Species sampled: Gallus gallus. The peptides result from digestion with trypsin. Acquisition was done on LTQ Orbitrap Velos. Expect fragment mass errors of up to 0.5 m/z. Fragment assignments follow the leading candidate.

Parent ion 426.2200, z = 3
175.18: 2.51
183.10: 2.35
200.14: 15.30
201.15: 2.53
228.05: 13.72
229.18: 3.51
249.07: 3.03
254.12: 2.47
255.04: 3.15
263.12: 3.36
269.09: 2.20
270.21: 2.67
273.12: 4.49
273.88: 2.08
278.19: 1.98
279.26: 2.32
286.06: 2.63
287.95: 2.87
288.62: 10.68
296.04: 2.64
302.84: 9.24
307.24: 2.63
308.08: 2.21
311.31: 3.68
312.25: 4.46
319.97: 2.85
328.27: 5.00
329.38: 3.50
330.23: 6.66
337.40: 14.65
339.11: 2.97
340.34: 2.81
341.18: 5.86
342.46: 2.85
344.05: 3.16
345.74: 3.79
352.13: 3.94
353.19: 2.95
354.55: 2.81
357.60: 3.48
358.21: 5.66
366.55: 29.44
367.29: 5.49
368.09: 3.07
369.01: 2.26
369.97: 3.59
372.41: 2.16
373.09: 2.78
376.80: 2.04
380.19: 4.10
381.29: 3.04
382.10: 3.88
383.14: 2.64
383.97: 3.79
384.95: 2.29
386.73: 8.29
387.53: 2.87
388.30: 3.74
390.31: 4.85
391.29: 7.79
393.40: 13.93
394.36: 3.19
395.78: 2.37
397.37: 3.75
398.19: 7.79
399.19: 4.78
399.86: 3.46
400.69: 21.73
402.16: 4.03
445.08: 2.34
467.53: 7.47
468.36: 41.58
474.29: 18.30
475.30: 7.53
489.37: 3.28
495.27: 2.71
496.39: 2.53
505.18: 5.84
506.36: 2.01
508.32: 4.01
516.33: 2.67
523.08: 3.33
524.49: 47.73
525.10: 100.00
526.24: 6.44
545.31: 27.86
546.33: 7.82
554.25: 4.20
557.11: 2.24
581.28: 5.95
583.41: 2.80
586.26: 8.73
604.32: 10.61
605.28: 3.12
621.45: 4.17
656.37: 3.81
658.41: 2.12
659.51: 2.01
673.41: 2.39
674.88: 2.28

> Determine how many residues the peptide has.
The peptide is 11 residues long.

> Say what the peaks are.
175.18 y1+ +R, 474.29 y3+ +WI, 545.31 y4+ +A, 673.41 y5+ +Q, 337.40 y5++, 386.73 y6++ +V, 604.32 b6+, 302.84 b6++, 366.55 b7++ +Q, 586.26 b6-H2O+, 393.40 b8-H2O++, 475.30 y3+ iso1, 546.33 y4+ iso1, 605.28 b6+ iso1

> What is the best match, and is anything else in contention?
1) CKGTDVQAWIR (0.99)

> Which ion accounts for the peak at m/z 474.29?
The m/z 474.29 peak is y3+, meaning the last 3 residues (WIR), charge 1+.

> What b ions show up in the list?
b6 and b7.